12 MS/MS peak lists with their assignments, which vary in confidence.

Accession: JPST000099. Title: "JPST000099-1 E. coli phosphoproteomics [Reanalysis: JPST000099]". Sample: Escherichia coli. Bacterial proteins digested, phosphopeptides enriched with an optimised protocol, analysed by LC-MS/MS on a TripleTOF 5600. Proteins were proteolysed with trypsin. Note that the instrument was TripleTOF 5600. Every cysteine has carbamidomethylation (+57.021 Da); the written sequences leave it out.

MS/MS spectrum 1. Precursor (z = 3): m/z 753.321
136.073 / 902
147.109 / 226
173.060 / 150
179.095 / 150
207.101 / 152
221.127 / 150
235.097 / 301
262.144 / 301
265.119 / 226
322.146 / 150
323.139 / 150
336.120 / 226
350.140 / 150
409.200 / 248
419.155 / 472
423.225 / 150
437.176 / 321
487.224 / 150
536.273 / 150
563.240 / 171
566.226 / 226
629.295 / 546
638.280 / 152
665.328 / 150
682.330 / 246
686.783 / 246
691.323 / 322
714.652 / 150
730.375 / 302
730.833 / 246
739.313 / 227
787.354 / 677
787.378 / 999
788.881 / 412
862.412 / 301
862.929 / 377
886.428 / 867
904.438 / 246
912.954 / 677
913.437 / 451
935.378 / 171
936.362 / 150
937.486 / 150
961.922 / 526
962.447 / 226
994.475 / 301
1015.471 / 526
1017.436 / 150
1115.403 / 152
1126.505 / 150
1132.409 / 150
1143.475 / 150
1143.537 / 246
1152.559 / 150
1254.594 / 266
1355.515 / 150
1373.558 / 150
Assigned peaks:
- 262.144: y2 +DK
- 409.200: y3 +F
- 629.295: y5 +GY
- 787.354: y7 +GT
- 886.428: y8 +V
- 1015.471: y9 +E
- 1143.537: y10 +Q
- 961.922: y16++
- 336.120: b3 +DGY
- 1115.403: b9
- 1126.505: y10-NH3
- 788.881: y14-H3PO4++
- 862.412: y15-H3PO4++
- 994.475: y17-H3PO4++
- 419.155: b4-H2O
- 566.226: b5-H2O
- 1017.436: b9-H3PO4
- 1355.515: b11-NH3
- 265.119: internal-YT
- 136.073: imm. Y
Suggested sequence: DGYTFVS(+79.97)HQQEVGTGYFDK (confidence 99%)
PTMs: phosphorylation on S7 | Cleavages seen: 8 of 18 | Protein match: Isocitrate lyase (aceA, P0A9G6) | Protein positions: 392-410

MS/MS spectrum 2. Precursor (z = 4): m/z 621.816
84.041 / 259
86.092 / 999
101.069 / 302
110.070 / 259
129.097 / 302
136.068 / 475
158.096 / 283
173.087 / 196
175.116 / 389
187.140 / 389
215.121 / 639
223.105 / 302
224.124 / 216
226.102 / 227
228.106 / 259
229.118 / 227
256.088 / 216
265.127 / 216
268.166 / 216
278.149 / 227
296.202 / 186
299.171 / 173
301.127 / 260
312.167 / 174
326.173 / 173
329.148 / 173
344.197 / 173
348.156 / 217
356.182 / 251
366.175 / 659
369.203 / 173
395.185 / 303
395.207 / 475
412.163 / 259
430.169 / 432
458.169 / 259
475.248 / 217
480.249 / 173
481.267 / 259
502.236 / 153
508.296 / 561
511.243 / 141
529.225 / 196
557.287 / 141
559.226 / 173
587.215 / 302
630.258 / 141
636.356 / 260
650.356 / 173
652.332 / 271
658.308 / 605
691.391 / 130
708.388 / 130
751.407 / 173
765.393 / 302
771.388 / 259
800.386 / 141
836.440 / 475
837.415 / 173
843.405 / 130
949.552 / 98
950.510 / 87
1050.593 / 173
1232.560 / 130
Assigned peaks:
- 175.116: y1 +R
- 395.207: y3 +GY
- 508.296: y4 +L
- 636.356: y5 +Q
- 765.393: y6 +E
- 836.440: y7 +A
- 229.118: b2 +VE
- 366.175: b3 +H
- 265.127: b4++ +Y
- 771.388: b6 +EI
- 158.096: y1-NH3
- 511.243: b4-H2O
- 1232.560: b11-H2O
- 329.148: internal-AEQ
- 110.070: imm. H
Suggested sequence: VEHYEIASYGTLATLAEQLGYR (confidence 90%)
PTMs: none | Cleavages seen: 10 of 21 | Protein match: Protein YciF (yciF, P21362) | Protein positions: 109-130

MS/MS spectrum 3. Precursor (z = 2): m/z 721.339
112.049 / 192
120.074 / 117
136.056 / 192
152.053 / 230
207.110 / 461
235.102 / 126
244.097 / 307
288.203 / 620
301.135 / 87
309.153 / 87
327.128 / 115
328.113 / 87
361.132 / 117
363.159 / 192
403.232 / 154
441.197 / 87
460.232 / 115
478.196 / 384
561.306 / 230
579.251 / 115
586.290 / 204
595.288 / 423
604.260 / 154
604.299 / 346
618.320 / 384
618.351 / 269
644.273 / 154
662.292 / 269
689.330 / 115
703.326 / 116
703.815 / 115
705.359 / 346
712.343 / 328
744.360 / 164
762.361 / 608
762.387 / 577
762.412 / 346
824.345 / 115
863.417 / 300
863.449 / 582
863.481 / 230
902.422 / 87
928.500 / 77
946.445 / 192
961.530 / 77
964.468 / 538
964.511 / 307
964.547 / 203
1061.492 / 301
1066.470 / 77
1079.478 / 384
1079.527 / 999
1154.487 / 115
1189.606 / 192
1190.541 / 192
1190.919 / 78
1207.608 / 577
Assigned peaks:
- 288.203: y2 +LR
- 403.232: y3 +D
- 561.306: y5 +TG
- 618.320: y6 +G
- 705.359: y7 +S
- 762.361: y8 +G
- 863.417: y9 +T
- 964.468: y10 +T
- 1079.478: y11 +D
- 478.196: b4
- 579.251: b5 +T
- 824.345: b8 +TGS
- 744.360: y8-H2O
- 946.445: y10-H2O
- 1061.492: y11-H2O
- 1190.541: y12-NH3
- 207.110: a2
Suggested sequence: SFQDTTGSGTGDLR (confidence 99%)
PTMs: none | Cleavages seen: 9 of 13 | Protein match: Trehalose-6-phosphate hydrolase (treC, P28904) | Protein positions: 20-33

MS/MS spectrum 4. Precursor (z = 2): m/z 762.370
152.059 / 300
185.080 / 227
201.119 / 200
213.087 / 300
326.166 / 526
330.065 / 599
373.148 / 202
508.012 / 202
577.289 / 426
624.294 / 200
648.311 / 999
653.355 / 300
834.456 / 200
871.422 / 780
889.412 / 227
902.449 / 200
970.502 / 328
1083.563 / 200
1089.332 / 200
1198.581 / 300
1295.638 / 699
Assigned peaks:
- 577.289: y5
- 1083.563: y9
- 1198.581: y10 +D
- 1295.638: y11 +P
- 648.311: y11++
- 326.166: b3 +DLP
- 653.355: b6 +DLV
- 213.087: internal-PD
Suggested sequence: DLPDLVYMTEAEK (confidence 90%)
PTMs: none | Cleavages seen: 5 of 12 | Protein match: Protein translocase subunit SecA (secA, Q8X996) | Protein positions: 422-434

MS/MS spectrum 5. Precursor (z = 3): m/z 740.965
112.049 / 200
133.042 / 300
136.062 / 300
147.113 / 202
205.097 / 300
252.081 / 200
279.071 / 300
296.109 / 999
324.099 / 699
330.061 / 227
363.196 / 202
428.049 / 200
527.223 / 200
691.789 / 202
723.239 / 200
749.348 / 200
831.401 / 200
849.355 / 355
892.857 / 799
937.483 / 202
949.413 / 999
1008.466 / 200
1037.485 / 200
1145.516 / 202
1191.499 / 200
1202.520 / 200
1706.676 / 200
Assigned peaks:
- 147.113: y1 +K
- 363.196: y3 +SE
- 1008.466: y8
- 1145.516: y9 +H
- 1202.520: y10 +G
- 849.355: y14++
- 892.857: y15++ +S
- 949.413: y16++ +I
- 324.099: b2 +CY
- 133.042: a1
- 296.109: a2
Suggested sequence: CYISCYDGGHQAMEWSEK (confidence 90%)
PTMs: only the fixed ones | Cleavages seen: 8 of 17 | Protein match: NAD-dependent dihydropyrimidine dehydrogenase subunit PreA (preA, Q8X643) | Protein positions: 350-367

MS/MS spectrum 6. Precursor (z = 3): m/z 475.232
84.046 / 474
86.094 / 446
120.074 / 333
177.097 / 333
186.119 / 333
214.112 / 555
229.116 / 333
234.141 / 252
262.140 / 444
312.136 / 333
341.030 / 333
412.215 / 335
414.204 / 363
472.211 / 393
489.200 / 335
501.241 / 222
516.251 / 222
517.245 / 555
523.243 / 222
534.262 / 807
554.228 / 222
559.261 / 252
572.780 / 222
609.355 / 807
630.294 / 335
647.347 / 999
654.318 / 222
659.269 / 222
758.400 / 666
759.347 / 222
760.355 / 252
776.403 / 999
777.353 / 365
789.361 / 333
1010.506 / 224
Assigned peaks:
- 534.262: y5
- 647.347: y6 +L
- 776.403: y7 +E
- 1010.506: y9 +SF
- 414.204: b4
- 501.241: b5 +S
- 777.353: b7 +FE
- 516.251: y5-H2O
- 630.294: b6-H2O
- 759.347: b7-H2O
- 472.211: internal-ELND
- 84.046: imm. E-H2O
Suggested sequence: NVEASFELNDASK (confidence 90%)
PTMs: none | Cleavages seen: 5 of 12 | Protein match: Nucleotide-binding protein YajQ (yajQ, P0A8E9) | Protein positions: 34-46

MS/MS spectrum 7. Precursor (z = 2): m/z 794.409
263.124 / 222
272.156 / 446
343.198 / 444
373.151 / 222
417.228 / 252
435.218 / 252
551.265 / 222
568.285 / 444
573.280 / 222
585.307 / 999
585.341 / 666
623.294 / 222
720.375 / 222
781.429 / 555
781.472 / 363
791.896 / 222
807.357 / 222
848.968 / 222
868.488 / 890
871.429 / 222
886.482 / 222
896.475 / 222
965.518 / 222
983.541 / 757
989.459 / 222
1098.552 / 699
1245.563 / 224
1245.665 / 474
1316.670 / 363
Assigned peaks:
- 417.228: y3 +QNR
- 585.307: y5 +PA
- 781.429: y7 +PV
- 1245.563: y11
- 623.294: y11++
- 272.156: b3 +TGI
- 343.198: b4 +A
- 807.357: b8
- 568.285: y5-NH3
Suggested sequence: TGIAFDDSPVPAQNR (confidence 90%)
PTMs: none | Cleavages seen: 5 of 14 | Protein match: Long-chain fatty acid transport protein (fadL, Q8XCN6) | Protein positions: 368-382

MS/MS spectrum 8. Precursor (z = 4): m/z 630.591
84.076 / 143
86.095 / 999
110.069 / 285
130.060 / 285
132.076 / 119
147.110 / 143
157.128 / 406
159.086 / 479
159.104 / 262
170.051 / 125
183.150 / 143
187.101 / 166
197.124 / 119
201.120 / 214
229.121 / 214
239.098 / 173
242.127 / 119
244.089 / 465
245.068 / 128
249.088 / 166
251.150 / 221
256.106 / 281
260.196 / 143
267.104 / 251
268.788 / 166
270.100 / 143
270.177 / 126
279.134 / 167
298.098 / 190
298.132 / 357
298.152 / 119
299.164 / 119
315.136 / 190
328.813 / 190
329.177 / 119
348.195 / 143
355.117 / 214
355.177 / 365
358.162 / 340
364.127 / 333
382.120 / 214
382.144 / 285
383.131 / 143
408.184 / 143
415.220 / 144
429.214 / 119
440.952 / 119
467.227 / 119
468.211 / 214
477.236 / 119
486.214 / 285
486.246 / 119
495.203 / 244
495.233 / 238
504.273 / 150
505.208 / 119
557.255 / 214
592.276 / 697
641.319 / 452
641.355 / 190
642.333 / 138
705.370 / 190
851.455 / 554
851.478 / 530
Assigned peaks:
- 147.110: y1 +K
- 260.196: y2 +I
- 504.273: y4 +ED
- 641.319: y5 +H
- 851.455: y7 +PI
- 486.246: y4-H2O
- 86.095: imm. L/I
- 110.069: imm. H
Suggested sequence: AIIEDAGLVWSVVESVPIHEDIK (confidence 60%)

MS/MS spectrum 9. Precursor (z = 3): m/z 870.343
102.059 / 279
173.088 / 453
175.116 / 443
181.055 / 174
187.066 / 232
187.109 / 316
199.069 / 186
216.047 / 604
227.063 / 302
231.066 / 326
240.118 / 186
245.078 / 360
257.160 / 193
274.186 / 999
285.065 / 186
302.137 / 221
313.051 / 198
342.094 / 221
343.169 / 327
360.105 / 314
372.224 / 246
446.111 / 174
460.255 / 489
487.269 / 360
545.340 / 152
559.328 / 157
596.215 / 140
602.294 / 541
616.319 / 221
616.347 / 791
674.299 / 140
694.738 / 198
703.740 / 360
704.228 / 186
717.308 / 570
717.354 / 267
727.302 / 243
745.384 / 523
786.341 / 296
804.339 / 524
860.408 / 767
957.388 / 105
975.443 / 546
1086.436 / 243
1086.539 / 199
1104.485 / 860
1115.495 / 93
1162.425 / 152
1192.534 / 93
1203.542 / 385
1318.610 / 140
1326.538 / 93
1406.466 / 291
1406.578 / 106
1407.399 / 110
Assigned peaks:
- 175.116: y1 +R
- 274.186: y2 +V
- 460.255: y4 +GE
- 559.328: y5 +V
- 616.347: y6 +G
- 745.384: y7 +E
- 860.408: y8 +D
- 975.443: y9 +D
- 1104.485: y10 +E
- 1203.542: y11 +V
- 487.269: b4
- 602.294: b5 +D
- 717.308: b6 +D
- 1162.425: b9 +S(+79.97)YD
- 1406.466: b11 +ED
- 703.740: b11++
- 257.160: y2-NH3
- 786.341: b7-H3PO4
- 694.738: b11-H2O++
- 245.078: internal-DE
- 342.094: internal-DED-H2O
- 360.105: internal-DED
Suggested sequence: SKRDDDS(+79.97)YDEDVEDDEGVGEVR (confidence 85%); else SKRDDDSY(+79.97)DEDVEDDEGVGEVR (confidence 10%)
The doubt is over which residue is modified.
PTMs: phosphorylation on S7 | Cleavages seen: 14 of 21 | Protein match: Cell division protein ZipA (zipA, Q8X492) | Protein positions: 46-67

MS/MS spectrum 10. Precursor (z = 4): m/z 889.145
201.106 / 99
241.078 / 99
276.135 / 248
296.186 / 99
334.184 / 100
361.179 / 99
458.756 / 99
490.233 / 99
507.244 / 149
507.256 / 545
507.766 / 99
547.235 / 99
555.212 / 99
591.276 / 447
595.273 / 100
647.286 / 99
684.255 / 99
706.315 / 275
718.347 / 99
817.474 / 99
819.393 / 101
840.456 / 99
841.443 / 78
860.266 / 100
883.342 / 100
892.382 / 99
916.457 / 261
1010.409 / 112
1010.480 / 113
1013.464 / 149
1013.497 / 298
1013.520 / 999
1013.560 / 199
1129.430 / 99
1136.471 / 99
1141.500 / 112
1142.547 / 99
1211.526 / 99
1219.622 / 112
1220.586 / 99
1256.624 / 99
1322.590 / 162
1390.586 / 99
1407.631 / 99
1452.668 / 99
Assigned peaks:
- 361.179: y3 +EGR
- 490.233: y4 +E
- 591.276: y5 +T
- 819.393: y7 +LD
- 1013.497: y9 +PP
- 507.244: y9++
- 1142.547: y10 +E
- 241.078: b2 +(-17.03)-QE
- 555.212: b4 +WQ
- 684.255: b5 +E
- 1141.500: b9
Suggested sequence: (-17.03)-QEWQEENTLHEWDEGEFQLEPPLDTEEGR (confidence 90%)
PTMs: cyclisation to pyroglutamate on the N-terminus | Cleavages seen: 10 of 28 | Protein match: Acidic protein MsyB (msyB, P25738) | Protein positions: 87-115

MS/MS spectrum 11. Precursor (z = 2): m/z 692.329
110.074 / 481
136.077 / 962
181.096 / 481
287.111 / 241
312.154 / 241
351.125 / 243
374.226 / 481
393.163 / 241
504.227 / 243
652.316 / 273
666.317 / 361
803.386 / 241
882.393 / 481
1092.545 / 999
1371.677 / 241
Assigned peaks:
- 666.317: y5
- 882.393: y7 +SE
- 1092.545: y9 +PL
- 136.077: imm. Y
Suggested sequence: YQPLSEYEAQR (confidence 90%)
PTMs: none | Cleavages seen: 3 of 10 | Protein match: DNA gyrase subunit A (gyrA, P0AES4) | Protein positions: 551-561

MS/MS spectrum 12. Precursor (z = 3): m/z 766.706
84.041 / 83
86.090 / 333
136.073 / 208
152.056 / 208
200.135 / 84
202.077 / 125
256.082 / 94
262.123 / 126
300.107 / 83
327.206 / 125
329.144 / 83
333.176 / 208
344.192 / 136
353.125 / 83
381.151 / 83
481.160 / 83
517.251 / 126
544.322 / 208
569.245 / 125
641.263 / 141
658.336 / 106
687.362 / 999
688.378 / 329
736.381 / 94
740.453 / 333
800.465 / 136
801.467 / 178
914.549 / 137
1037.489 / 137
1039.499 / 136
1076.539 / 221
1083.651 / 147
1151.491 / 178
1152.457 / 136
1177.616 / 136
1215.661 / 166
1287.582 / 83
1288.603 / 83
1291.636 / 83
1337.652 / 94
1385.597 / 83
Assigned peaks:
- 333.176: y3 +ADK
- 687.362: y7
- 344.192: y7++
- 800.465: y8 +I
- 658.336: y13-H2O++
- 1287.582: b12-H3PO4
- 329.144: internal-VDN
- 136.073: imm. Y
Suggested sequence: LLVDNNS(+79.97)EGEYAIIPASVADK (confidence 40%); else LLVDNNSEGEY(+79.97)AIIPASVADK (confidence 20%)
The doubt is over which residue is modified.